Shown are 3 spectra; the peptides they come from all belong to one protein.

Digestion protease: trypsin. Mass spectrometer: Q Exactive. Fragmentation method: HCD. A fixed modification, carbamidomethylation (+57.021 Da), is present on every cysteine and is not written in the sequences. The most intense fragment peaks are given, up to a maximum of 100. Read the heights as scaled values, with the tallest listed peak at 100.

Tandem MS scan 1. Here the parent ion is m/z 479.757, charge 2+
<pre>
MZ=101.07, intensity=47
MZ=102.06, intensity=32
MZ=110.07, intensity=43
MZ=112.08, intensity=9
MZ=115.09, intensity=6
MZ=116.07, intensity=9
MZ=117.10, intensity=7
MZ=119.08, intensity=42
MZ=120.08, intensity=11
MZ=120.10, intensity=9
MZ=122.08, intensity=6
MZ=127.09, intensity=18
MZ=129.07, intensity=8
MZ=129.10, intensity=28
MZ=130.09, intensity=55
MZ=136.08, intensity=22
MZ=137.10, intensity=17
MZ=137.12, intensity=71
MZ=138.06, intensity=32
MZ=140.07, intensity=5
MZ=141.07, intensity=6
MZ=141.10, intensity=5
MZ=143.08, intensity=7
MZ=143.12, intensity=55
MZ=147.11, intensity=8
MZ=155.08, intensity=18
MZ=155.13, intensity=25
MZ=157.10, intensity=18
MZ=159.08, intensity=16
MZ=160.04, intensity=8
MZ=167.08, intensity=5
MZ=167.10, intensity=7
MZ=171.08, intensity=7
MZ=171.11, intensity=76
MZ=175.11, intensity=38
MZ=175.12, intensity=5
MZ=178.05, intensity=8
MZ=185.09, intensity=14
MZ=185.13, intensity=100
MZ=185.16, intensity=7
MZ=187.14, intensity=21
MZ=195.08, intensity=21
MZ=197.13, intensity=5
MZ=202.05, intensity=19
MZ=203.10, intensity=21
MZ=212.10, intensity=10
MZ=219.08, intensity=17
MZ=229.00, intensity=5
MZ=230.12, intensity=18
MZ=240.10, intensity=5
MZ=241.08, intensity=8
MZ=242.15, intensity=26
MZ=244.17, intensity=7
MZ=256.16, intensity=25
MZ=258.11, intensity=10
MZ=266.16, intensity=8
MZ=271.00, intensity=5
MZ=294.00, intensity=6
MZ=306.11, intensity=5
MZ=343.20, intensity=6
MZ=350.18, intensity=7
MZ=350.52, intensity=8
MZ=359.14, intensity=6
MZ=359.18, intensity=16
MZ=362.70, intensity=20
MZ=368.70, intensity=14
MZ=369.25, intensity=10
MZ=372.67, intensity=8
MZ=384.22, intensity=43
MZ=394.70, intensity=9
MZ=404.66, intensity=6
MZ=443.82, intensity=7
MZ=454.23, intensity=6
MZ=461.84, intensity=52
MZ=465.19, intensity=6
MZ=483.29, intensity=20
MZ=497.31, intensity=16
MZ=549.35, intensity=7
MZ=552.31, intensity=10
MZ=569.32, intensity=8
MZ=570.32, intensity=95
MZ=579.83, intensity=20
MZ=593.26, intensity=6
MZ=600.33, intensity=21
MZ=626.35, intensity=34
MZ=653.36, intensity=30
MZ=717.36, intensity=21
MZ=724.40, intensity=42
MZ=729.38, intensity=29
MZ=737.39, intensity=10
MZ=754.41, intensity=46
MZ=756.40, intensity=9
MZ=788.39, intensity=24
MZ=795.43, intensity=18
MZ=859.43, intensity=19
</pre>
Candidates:
1. VAAM(ox)SVAQR(+10) (0.99)
Fragment annotation:
* 185.13 = y1
* 384.22 = y3
* 483.29 = y4
* 570.32 = y5
* 717.36 = y6
* 359.18 = y6^2+
* 788.39 = y7
* 394.70 = y7^2+
* 859.43 = y8
* 171.11 = b2
* 242.15 = b3
* 552.31 = y5-H2O
* 653.36 = y6-CH4SO
* 350.18 = y6-H2O^2+
* 724.40 = y7-CH4SO
* 362.70 = y7-CH4SO^2+
* 143.12 = a2
* 306.11 = AM(ox)S internal
* 101.07 = immonium Q

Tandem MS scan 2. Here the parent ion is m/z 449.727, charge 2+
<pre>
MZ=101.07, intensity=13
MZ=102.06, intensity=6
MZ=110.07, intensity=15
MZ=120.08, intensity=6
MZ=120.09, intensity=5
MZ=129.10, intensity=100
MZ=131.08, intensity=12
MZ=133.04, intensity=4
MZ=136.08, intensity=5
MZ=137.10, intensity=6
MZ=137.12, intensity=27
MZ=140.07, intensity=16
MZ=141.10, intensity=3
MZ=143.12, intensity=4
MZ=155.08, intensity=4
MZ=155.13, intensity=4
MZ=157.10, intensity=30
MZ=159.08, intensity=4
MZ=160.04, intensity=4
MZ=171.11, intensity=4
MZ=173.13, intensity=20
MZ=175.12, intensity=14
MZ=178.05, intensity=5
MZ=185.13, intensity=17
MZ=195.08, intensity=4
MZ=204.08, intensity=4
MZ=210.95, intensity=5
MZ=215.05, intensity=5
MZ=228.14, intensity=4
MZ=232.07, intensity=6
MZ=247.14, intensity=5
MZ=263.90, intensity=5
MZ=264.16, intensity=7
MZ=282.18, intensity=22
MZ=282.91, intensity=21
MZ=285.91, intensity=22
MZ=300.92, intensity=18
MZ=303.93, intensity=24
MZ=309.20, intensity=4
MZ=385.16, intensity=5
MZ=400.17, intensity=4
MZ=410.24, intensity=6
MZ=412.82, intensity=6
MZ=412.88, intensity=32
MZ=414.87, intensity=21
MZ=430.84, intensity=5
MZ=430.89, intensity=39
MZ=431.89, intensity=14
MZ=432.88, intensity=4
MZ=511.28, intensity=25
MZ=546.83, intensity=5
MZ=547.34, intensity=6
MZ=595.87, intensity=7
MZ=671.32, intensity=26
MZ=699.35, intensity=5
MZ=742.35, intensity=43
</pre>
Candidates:
1. GVACTQPR(+10) (0.99)
Fragment annotation:
* 185.13 = y1
* 282.18 = y2
* 410.24 = y3
* 511.28 = y4
* 671.32 = y5
* 742.35 = y6
* 157.10 = b2
* 228.14 = b3
* 247.14 = y4-H2O^2+
* 129.10 = a2
* 101.07 = immonium Q
* 133.04 = immonium C(cam)

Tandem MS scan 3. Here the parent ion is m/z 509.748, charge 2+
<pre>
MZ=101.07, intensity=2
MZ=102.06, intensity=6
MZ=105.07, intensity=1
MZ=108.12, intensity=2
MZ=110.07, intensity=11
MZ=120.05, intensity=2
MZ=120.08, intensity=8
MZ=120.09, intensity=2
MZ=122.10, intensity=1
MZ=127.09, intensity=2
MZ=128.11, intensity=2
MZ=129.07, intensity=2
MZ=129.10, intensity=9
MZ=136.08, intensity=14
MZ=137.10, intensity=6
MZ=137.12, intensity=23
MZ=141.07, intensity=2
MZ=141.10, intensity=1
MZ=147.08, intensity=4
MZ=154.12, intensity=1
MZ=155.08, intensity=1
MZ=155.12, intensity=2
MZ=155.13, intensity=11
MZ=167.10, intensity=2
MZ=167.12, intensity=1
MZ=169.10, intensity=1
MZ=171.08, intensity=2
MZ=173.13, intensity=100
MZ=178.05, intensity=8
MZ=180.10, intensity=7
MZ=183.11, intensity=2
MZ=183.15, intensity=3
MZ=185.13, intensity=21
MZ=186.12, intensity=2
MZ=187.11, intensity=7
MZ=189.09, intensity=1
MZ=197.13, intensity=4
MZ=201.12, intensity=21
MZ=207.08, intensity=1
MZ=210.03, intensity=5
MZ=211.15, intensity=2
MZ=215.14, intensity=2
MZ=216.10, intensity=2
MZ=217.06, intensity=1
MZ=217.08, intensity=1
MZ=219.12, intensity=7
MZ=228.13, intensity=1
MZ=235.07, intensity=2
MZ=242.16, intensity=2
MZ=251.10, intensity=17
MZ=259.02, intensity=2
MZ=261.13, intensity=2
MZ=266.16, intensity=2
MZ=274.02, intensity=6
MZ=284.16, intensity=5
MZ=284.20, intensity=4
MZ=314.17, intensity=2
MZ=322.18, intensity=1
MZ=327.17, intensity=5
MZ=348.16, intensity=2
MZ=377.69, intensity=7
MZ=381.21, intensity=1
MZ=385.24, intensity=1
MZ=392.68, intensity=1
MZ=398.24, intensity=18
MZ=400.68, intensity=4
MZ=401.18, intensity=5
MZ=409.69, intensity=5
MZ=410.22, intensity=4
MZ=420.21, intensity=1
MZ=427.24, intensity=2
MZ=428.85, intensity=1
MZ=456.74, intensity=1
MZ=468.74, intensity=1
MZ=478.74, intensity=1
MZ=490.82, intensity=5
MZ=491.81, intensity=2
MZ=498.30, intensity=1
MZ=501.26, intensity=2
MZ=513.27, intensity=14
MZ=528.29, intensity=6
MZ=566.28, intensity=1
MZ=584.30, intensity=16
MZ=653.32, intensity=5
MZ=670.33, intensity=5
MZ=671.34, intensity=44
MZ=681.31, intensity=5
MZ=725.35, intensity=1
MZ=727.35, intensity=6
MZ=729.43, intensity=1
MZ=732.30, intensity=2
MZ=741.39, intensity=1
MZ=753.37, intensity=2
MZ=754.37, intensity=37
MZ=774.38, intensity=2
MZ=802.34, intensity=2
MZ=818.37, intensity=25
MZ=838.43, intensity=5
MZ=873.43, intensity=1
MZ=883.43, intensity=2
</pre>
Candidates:
1. SLM(ox)SADNVR(+10) (0.99)
Fragment annotation:
* 185.13 = y1
* 284.20 = y2
* 398.24 = y3
* 513.27 = y4
* 584.30 = y5
* 671.34 = y6
* 818.37 = y7
* 409.69 = y7^2+
* 201.12 = b2
* 348.16 = b3
* 167.12 = y1-H2O
* 381.21 = y3-NH3
* 653.32 = y6-H2O
* 327.17 = y6-H2O^2+
* 754.37 = y7-CH4SO
* 377.69 = y7-CH4SO^2+
* 400.68 = y7-H2O^2+
* 401.18 = y7-NH3^2+
* 183.11 = b2-H2O
* 284.16 = b3-CH4SO
* 173.13 = a2
* 207.08 = M(ox)S-CO internal
* 217.06 = M(ox)S-H2O internal
* 235.07 = M(ox)S internal
* 261.13 = LM(ox) internal

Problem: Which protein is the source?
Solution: ATP-dependent RNA helicase DHX15 (DHX15, O43143, Homo sapiens).

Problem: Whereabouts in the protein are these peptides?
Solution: GVACTQPR (187-194), VAAMSVAQR (196-204), SLMSADNVR (653-661).

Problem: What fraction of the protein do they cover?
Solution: 26 of 795 amino acid residues (3%).